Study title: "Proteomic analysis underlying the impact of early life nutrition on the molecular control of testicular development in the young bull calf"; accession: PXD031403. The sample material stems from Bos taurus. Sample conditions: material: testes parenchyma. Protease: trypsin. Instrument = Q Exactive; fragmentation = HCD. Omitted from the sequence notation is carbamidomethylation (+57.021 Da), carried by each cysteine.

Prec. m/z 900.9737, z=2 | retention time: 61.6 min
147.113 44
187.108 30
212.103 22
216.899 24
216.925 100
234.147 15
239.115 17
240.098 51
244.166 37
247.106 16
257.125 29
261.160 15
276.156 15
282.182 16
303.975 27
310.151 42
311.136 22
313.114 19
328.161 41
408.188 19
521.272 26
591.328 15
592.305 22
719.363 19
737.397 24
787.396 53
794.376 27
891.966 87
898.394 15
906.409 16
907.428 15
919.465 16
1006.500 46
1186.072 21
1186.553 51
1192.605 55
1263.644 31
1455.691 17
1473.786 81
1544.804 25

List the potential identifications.
#1 QQAPLASVSTVNEEISK - 99%

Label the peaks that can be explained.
{"147.113": "y1", "187.108": "SV internal", "234.147": "y2", "239.115": "b2-H2O", "240.098": "b2-NH3", "257.125": "b2", "282.182": "APL internal", "310.151": "b3-H2O", "311.136": "b3-NH3", "328.161": "b3", "408.188": "b4-NH3", "521.272": "b5-NH3", "591.328": "b6-H2O", "592.305": "b6-NH3", "719.363": "y6", "737.397": "y14(2+)", "891.966": "prec-H2O(2+)", "919.465": "y8", "1006.500": "y9", "1192.605": "y11", "1263.644": "y12", "1473.786": "y14", "1544.804": "y15"}

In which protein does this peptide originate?
Brefeldin A-inhibited guanine nucleotide-exchange protein 1 (ARFGEF1, O46382), residues 1585 to 1601.